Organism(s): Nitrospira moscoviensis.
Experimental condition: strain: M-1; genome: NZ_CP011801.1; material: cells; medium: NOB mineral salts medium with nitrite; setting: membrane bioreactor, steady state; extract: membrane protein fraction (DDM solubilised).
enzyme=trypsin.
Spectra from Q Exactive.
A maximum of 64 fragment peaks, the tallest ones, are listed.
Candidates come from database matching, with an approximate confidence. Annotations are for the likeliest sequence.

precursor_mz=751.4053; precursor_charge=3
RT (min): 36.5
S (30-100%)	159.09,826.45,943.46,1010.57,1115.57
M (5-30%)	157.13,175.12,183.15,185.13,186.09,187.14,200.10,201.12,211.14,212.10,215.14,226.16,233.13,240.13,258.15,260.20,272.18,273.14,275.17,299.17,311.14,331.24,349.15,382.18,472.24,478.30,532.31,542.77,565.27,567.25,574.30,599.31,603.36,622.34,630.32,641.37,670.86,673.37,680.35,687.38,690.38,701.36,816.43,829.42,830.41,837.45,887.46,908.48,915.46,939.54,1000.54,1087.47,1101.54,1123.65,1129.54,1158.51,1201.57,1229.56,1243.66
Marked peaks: [(157.13, "int IA-28"), (159.09, "imm(W)"), (185.13, "int IA"), (186.09, "int GQ"), (200.10, "int AQ"), (260.20, "y2"), (299.17, "int LGQ"), (311.14, "int YF"), (331.24, "y3"), (349.15, "int GQY"), (382.18, "int YFA"), (472.24, "b9^2"), (478.30, "y4"), (565.27, "b10^2"), (630.32, "b6"), (641.37, "y5"), (673.37, "a7"), (701.36, "b7"), (826.45, "y7"), (829.42, "b8"), (939.54, "y8"), (943.46, "b9"), (1010.57, "y9"), (1101.54, "a10"), (1123.65, "y10"), (1129.54, "b10")]
Likeliest peptide: TARETAAQNWIALGQYFAIK, probability 90%
Modified residues: none; Calculated monoisotopic mass: 2251.1750 Da; Precursor error: +8.5 ppm; Share of listed intensity explained: 55%; Source protein: Tetratricopeptide repeat protein (NITMOv2_3816, A0A0K2GGZ1); Protein's organism: Nitrospira moscoviensis; Residues the ladder does not order: T1-A6, G14-Q15, I19-K20